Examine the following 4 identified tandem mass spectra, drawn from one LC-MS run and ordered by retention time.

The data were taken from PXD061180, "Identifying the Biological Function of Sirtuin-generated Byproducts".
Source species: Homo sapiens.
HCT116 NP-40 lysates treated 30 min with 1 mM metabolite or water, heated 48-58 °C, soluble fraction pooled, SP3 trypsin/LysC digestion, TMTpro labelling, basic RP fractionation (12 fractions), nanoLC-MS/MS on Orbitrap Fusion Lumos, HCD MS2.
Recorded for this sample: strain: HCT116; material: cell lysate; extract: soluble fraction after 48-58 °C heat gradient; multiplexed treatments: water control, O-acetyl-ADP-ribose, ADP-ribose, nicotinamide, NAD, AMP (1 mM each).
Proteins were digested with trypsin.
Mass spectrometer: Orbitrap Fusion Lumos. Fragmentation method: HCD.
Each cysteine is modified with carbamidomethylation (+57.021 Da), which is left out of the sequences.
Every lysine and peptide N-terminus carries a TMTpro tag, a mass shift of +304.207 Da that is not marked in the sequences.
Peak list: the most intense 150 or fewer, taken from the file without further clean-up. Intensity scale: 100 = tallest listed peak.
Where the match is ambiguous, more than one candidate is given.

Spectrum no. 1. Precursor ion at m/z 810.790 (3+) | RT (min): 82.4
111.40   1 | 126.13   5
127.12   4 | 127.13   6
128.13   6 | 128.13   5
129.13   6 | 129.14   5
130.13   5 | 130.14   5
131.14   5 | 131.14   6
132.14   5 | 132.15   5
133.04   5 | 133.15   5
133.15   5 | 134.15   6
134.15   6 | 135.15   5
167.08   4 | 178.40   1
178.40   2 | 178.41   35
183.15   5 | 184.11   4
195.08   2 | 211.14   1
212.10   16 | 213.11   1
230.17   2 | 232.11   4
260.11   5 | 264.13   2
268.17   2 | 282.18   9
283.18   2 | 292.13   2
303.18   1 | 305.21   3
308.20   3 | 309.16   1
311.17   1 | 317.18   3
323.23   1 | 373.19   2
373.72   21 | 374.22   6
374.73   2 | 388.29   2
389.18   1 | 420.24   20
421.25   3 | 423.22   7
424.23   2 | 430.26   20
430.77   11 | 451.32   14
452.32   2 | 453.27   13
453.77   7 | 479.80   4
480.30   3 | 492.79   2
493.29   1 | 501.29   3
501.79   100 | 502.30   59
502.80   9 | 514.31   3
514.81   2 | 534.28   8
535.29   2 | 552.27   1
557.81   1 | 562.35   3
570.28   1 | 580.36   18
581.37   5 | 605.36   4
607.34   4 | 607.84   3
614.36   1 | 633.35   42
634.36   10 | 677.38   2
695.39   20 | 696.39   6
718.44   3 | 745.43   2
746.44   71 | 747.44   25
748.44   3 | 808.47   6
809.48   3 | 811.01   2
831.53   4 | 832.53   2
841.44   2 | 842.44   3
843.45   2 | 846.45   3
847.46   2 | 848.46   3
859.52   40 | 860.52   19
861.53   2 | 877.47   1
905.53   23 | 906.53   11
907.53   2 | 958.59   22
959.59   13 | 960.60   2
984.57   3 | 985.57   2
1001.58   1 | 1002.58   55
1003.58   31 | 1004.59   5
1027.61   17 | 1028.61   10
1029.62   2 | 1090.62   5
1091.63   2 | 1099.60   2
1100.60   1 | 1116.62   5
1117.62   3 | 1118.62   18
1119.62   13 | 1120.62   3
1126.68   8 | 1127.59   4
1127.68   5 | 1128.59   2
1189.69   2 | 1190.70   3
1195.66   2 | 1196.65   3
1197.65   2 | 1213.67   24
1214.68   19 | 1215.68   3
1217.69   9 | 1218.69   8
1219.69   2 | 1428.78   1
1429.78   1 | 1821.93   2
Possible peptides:
1) N(deam)NVLIVCVPNPPIDEK - probable
Theoretical neutral mass: 2429.3485 Da; Matched intensity: 82%; Precursor neutral mass: 2429.348 Da
Marked peaks:
m/z 126.13: reporter ion
m/z 127.12: reporter ion
m/z 127.13: reporter ion
m/z 128.13: reporter ion
m/z 128.13: reporter ion
m/z 129.13: reporter ion
m/z 129.14: reporter ion
m/z 130.13: reporter ion
m/z 130.14: reporter ion
m/z 131.14: reporter ion
m/z 131.14: reporter ion
m/z 132.14: reporter ion
m/z 132.15: reporter ion
m/z 133.04: Imm-C(cam)
m/z 133.15: reporter ion
m/z 133.15: reporter ion
m/z 134.15: reporter ion
m/z 134.15: reporter ion
m/z 135.15: reporter ion
m/z 183.15: int(PI-CO)
m/z 184.11: int(PN-CO)
m/z 211.14: int(PI)
m/z 212.10: int(PN)
m/z 213.11: int(PN)+i
m/z 232.11: int(VC-CO)
m/z 260.11: int(VC)
m/z 305.21: intact tag
m/z 308.20: int(PPI)
m/z 309.16: int(PNP)
m/z 311.17: int(VPN)
m/z 373.19: int(IVC)
m/z 420.24: b1
m/z 421.25: b1+i
m/z 423.22: int(PPID)
m/z 424.23: int(PPID)+i
m/z 451.32: y1
m/z 452.32: y1+i
m/z 453.27: y5(2+)
m/z 453.77: y5(2+)+i
m/z 492.79: y6-H2O(2+)
m/z 493.29: y6-H2O(2+)+i
m/z 501.79: y6(2+)
m/z 502.30: y6(2+)+i
m/z 502.80: y6(2+)+2i
m/z 534.28: b2
m/z 535.29: b2+i
m/z 552.27: int(PPIDE)
m/z 562.35: y2-H2O
m/z 580.36: y2
m/z 581.37: y2+i
m/z 605.36: a3
m/z 607.34: y8(2+)
m/z 607.84: y8(2+)+i
m/z 633.35: b3
m/z 634.36: b3+i
m/z 677.38: y3-H2O
m/z 695.39: y3
m/z 696.39: y3+i
m/z 718.44: a4
m/z 746.44: b4
m/z 747.44: b4+i
m/z 748.44: b4+2i
m/z 808.47: y4
m/z 809.48: y4+i
m/z 831.53: a5
m/z 832.53: a5+i
m/z 859.52: b5
m/z 860.52: b5+i
m/z 861.53: b5+2i
m/z 905.53: y5
m/z 906.53: y5+i
m/z 907.53: y5+2i
m/z 958.59: b6
m/z 959.59: b6+i
m/z 960.60: b6+2i
m/z 984.57: y6-H2O
m/z 985.57: y6-H2O+i
m/z 1002.58: y6
m/z 1003.58: y6+i
m/z 1004.59: y6+2i
m/z 1090.62: a7
m/z 1091.63: a7+i
m/z 1099.60: y7-NH3
m/z 1100.60: y7-NH3+i
m/z 1116.62: y7
m/z 1117.62: y7+i
m/z 1118.62: b7
m/z 1119.62: b7+i
m/z 1120.62: b7+2i
m/z 1189.69: a8
m/z 1190.70: a8+i
m/z 1195.66: y8-H2O
m/z 1196.65: y8-NH3
m/z 1197.65: y8-NH3+i
m/z 1213.67: y8
m/z 1214.68: y8+i
m/z 1215.68: p(2+)
m/z 1217.69: b8
m/z 1218.69: b8+i
m/z 1219.69: b8+2i
m/z 1428.78: b10
m/z 1429.78: b10+i

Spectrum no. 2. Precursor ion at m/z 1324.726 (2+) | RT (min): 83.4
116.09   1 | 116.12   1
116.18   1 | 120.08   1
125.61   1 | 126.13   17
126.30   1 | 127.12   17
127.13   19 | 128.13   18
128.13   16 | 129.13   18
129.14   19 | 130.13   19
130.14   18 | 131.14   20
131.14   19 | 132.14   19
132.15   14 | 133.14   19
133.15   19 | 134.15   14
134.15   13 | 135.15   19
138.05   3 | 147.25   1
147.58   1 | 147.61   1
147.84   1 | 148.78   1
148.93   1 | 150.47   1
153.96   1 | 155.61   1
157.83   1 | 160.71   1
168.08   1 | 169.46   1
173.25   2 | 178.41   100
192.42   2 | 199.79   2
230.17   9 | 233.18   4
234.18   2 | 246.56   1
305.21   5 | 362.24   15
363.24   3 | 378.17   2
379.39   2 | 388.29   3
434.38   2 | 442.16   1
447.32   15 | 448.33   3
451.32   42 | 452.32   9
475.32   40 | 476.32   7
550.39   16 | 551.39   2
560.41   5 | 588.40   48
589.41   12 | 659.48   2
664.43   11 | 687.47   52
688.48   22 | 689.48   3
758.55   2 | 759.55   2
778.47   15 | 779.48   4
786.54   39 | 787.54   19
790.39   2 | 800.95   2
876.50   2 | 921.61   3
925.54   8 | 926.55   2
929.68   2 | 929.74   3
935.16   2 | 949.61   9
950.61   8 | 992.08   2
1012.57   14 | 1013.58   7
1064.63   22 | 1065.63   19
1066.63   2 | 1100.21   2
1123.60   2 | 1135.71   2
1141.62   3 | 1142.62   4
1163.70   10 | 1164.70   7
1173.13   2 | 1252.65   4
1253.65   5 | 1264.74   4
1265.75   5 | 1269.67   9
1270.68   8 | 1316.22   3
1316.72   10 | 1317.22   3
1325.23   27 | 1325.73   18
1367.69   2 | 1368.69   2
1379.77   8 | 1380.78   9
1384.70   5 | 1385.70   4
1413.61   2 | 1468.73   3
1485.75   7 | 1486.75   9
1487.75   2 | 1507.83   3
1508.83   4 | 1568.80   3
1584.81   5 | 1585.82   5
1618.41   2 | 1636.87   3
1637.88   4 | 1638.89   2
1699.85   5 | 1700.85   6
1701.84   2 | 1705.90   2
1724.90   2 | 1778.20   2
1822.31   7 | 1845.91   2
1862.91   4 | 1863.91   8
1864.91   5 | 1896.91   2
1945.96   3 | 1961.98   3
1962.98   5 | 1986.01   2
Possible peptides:
1) GIIVVYDVTDQESFNNVK - secure
Theoretical neutral mass: 2647.4354 Da; Matched intensity: 78%; Precursor neutral mass: 2647.437 Da; Cleavage: one end was not made by the enzyme
Marked peaks:
m/z 120.08: Imm-F
m/z 126.13: reporter ion
m/z 127.12: reporter ion
m/z 127.13: reporter ion
m/z 128.13: reporter ion
m/z 128.13: reporter ion
m/z 129.13: reporter ion
m/z 129.14: reporter ion
m/z 130.13: reporter ion
m/z 130.14: reporter ion
m/z 131.14: reporter ion
m/z 131.14: reporter ion
m/z 132.14: reporter ion
m/z 132.15: reporter ion
m/z 133.14: reporter ion
m/z 133.15: reporter ion
m/z 134.15: reporter ion
m/z 134.15: reporter ion
m/z 135.15: reporter ion
m/z 305.21: intact tag
m/z 362.24: b1
m/z 363.24: b1+i
m/z 378.17: int(VYD)
m/z 447.32: a2
m/z 448.33: a2+i
m/z 451.32: y1
m/z 452.32: y1+i
m/z 475.32: b2
m/z 476.32: b2+i
m/z 550.39: y2
m/z 551.39: y2+i
m/z 560.41: a3
m/z 588.40: b3
m/z 589.41: b3+i
m/z 659.48: a4
m/z 664.43: y3
m/z 687.47: b4
m/z 688.48: b4+i
m/z 689.48: b4+2i
m/z 758.55: a5
m/z 759.55: a5+i
m/z 778.47: y4
m/z 779.48: y4+i
m/z 786.54: b5
m/z 787.54: b5+i
m/z 921.61: a6
m/z 925.54: y5
m/z 926.55: y5+i
m/z 949.61: b6
m/z 950.61: b6+i
m/z 1012.57: y6
m/z 1013.58: y6+i
m/z 1064.63: b7
m/z 1065.63: b7+i
m/z 1066.63: b7+2i
m/z 1123.60: y7-H2O
m/z 1135.71: a8
m/z 1141.62: y7
m/z 1142.62: y7+i
m/z 1163.70: b8
m/z 1164.70: b8+i
m/z 1252.65: y8-NH3
m/z 1253.65: y8-NH3+i
m/z 1264.74: b9
m/z 1265.75: b9+i
m/z 1269.67: y8
m/z 1270.68: y8+i
m/z 1316.22: p-NH3(2+)
m/z 1379.77: b10
m/z 1380.78: b10+i
m/z 1384.70: y9
m/z 1385.70: y9+i
m/z 1468.73: y10-NH3
m/z 1485.75: y10
m/z 1486.75: y10+i
m/z 1487.75: y10+2i
m/z 1507.83: b11
m/z 1508.83: b11+i
m/z 1584.81: y11
m/z 1585.82: y11+i
m/z 1636.87: b12
m/z 1637.88: b12+i
m/z 1638.89: b12+2i
m/z 1699.85: y12
m/z 1700.85: y12+i
m/z 1701.84: y12+2i
m/z 1705.90: b13-H2O
m/z 1862.91: y13
m/z 1961.98: y14
m/z 1962.98: y14+i

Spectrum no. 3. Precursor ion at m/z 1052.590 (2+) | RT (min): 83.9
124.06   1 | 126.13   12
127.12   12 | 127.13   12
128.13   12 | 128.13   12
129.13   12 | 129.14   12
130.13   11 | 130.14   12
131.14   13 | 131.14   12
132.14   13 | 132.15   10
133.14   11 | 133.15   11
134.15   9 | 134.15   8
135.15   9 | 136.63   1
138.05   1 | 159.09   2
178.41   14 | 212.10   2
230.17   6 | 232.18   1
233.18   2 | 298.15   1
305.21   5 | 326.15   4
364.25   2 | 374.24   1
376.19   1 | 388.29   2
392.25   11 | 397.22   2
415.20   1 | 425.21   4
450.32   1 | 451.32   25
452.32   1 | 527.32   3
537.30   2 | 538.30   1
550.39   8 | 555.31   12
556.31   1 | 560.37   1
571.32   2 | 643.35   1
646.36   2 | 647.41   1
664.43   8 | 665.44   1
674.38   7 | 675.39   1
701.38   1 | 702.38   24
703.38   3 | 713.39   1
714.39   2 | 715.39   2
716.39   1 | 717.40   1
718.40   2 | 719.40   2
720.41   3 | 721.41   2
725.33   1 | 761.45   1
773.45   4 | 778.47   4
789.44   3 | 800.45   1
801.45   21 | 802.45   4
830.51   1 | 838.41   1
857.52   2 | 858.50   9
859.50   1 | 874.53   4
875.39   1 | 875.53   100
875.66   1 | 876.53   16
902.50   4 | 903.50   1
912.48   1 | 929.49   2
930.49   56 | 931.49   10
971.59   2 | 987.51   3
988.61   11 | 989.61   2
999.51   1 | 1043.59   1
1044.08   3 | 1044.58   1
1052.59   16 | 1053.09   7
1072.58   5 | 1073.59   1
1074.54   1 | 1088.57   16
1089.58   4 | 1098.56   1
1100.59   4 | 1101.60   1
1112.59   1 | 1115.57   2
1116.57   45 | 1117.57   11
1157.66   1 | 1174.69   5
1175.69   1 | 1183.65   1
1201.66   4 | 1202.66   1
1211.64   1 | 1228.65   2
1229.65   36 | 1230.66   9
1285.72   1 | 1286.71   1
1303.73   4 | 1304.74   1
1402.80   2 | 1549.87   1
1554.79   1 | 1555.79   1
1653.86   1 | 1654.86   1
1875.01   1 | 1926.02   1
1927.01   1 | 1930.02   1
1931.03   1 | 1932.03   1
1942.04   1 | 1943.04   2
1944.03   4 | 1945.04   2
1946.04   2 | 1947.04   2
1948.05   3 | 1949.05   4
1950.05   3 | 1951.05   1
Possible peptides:
1) SYFVEWIPNNVK - secure
Theoretical neutral mass: 2103.1650 Da; Matched intensity: 87%; Precursor neutral mass: 2103.165 Da; Cleavage: one end was not made by the enzyme
Marked peaks:
m/z 126.13: reporter ion
m/z 127.12: reporter ion
m/z 127.13: reporter ion
m/z 128.13: reporter ion
m/z 128.13: reporter ion
m/z 129.13: reporter ion
m/z 129.14: reporter ion
m/z 130.13: reporter ion
m/z 130.14: reporter ion
m/z 131.14: reporter ion
m/z 131.14: reporter ion
m/z 132.14: reporter ion
m/z 132.15: reporter ion
m/z 133.14: reporter ion
m/z 133.15: reporter ion
m/z 134.15: reporter ion
m/z 134.15: reporter ion
m/z 135.15: reporter ion
m/z 159.09: Imm-W
m/z 212.10: int(PN)
m/z 305.21: intact tag
m/z 326.15: int(PNN)
m/z 364.25: a1
m/z 376.19: int(FVE)
m/z 392.25: b1
m/z 415.20: int(VEW)
m/z 425.21: int(PNNV)
m/z 451.32: y1
m/z 452.32: y1+i
m/z 527.32: a2
m/z 537.30: b2-H2O
m/z 538.30: b2-H2O+i
m/z 550.39: y2
m/z 555.31: b2
m/z 556.31: b2+i
m/z 647.41: y3-NH3
m/z 664.43: y3
m/z 665.44: y3+i
m/z 674.38: a3
m/z 675.39: a3+i
m/z 702.38: b3
m/z 703.38: b3+i
m/z 761.45: y4-NH3
m/z 773.45: a4
m/z 778.47: y4
m/z 801.45: b4
m/z 802.45: b4+i
m/z 858.50: y5-NH3
m/z 859.50: y5-NH3+i
m/z 875.53: y5
m/z 876.53: y5+i
m/z 902.50: a5
m/z 903.50: a5+i
m/z 912.48: b5-H2O
m/z 930.49: b5
m/z 931.49: b5+i
m/z 971.59: y6-NH3
m/z 988.61: y6
m/z 989.61: y6+i
m/z 1043.59: p-H2O(2+)
m/z 1044.08: p-NH3(2+)
m/z 1044.58: p-NH3(2+)+i
m/z 1052.59: p(2+)
m/z 1053.09: p(2+)+i
m/z 1088.57: a6
m/z 1089.58: a6+i
m/z 1098.56: b6-H2O
m/z 1116.57: b6
m/z 1117.57: b6+i
m/z 1157.66: y7-NH3
m/z 1174.69: y7
m/z 1175.69: y7+i
m/z 1201.66: a7
m/z 1202.66: a7+i
m/z 1211.64: b7-H2O
m/z 1229.65: b7
m/z 1230.66: b7+i
m/z 1285.72: y8-H2O
m/z 1286.71: y8-NH3
m/z 1303.73: y8
m/z 1304.74: y8+i
m/z 1402.80: y9
m/z 1549.87: y10
m/z 1554.79: b10
m/z 1555.79: b10+i
m/z 1653.86: b11
m/z 1654.86: b11+i

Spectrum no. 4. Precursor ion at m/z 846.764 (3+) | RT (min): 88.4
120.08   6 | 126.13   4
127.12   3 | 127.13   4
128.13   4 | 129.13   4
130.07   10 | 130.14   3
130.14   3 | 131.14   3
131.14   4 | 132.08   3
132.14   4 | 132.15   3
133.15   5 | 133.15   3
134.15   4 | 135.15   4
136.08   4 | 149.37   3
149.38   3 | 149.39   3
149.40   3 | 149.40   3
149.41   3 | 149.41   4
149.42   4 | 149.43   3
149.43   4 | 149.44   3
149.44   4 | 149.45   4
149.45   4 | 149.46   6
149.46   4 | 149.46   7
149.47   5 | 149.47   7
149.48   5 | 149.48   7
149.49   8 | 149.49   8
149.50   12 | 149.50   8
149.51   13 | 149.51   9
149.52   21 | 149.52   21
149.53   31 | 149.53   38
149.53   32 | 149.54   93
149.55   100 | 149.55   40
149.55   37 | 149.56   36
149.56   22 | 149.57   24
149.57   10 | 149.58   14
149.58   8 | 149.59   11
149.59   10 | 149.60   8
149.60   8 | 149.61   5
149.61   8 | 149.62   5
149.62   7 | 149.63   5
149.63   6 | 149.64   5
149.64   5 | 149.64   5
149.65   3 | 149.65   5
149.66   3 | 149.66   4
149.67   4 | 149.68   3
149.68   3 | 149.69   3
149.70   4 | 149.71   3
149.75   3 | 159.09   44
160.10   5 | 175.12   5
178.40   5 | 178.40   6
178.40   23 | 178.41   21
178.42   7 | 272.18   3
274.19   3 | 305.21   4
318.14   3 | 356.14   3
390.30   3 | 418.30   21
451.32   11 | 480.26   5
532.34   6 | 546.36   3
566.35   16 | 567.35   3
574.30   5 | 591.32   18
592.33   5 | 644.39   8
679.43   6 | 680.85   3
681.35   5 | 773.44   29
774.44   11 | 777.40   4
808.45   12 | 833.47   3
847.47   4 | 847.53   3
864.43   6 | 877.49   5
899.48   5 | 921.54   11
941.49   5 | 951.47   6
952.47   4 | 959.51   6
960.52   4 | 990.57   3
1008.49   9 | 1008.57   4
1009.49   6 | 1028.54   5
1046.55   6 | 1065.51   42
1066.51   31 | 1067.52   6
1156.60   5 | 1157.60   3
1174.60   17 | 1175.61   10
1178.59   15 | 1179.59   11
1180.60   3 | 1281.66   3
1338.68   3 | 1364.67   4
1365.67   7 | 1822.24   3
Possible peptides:
1) LPEEWSQWLGGSSWPGYVR - secure
Theoretical neutral mass: 2537.2664 Da; Matched intensity: 30%; Precursor neutral mass: 2537.270 Da
Marked peaks:
m/z 126.13: reporter ion
m/z 127.12: reporter ion
m/z 127.13: reporter ion
m/z 128.13: reporter ion
m/z 129.13: reporter ion
m/z 130.14: reporter ion
m/z 130.14: reporter ion
m/z 131.14: reporter ion
m/z 131.14: reporter ion
m/z 132.14: reporter ion
m/z 132.15: reporter ion
m/z 133.15: reporter ion
m/z 133.15: reporter ion
m/z 134.15: reporter ion
m/z 135.15: reporter ion
m/z 136.08: Imm-Y
m/z 159.09: Imm-W
m/z 160.10: Imm-W+i
m/z 175.12: y1
m/z 274.19: y2
m/z 305.21: intact tag
m/z 318.14: int(PGY)
m/z 356.14: int(PEE)
m/z 390.30: a1
m/z 418.30: b1
m/z 574.30: y5-NH3
m/z 591.32: y5
m/z 592.33: y5+i
m/z 644.39: b3
m/z 773.44: b4
m/z 774.44: b4+i
m/z 777.40: y6
m/z 864.43: y7
m/z 951.47: y8
m/z 952.47: y8+i
m/z 959.51: b5
m/z 960.52: b5+i
m/z 1008.49: y9
m/z 1009.49: y9+i
m/z 1028.54: b6-H2O
m/z 1046.55: b6
m/z 1065.51: y10
m/z 1066.51: y10+i
m/z 1067.52: y10+2i
m/z 1156.60: b7-H2O
m/z 1157.60: b7-H2O+i
m/z 1174.60: b7
m/z 1175.61: b7+i
m/z 1178.59: y11
m/z 1179.59: y11+i
m/z 1180.60: y11+2i
m/z 1364.67: y12
m/z 1365.67: y12+i